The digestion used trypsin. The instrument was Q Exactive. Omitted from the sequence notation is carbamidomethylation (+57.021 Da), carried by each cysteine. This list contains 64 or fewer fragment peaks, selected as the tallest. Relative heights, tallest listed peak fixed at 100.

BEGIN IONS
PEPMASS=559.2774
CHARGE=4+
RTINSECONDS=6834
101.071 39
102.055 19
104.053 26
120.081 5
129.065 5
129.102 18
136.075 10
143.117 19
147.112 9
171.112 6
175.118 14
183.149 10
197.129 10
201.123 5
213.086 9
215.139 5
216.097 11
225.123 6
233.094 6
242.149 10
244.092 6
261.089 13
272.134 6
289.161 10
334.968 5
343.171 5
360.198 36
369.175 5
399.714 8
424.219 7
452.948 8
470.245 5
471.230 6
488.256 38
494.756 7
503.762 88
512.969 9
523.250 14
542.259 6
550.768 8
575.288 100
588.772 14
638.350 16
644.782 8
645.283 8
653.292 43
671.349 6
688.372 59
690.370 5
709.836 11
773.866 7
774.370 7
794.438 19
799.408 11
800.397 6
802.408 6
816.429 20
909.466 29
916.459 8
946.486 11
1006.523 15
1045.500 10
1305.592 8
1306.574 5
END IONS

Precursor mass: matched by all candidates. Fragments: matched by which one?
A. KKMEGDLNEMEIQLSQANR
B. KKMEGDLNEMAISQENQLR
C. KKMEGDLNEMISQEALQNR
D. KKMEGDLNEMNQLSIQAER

A; KKMEGDLNEMEIQLSQANR. b and y ions matched to peaks: 17 for A, 7 for B, 8 for C and 8 for D.

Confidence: confident
Peak annotations:
ion	m/z
y5	575.288
y6	688.372
b11++	653.292
imm. Q	101.071
y4	488.256
y3	360.198
imm. M	104.053
y7	816.429
imm. E	102.055
b2++	129.102
b10++	588.772
b9++	523.250
y1	175.118
internal ME	261.089
internal SQ	216.097
b12++	709.836
y7-NH3	799.408
internal IQ	242.149
y2	289.161
b9	1045.500
b8	916.459
y7-H2O++	399.714
b11-NH3++ iso1	645.283
b11	1305.592
b11-NH3++	644.782
b13++ iso1	774.370
b13++	773.866
b7	802.408
y6-NH3	671.349
y4-NH3	471.230
internal NE	244.092
internal ME-CO	233.094
y2-NH3	272.134
y4-H2O	470.245
y3-NH3	343.171
internal LS	201.123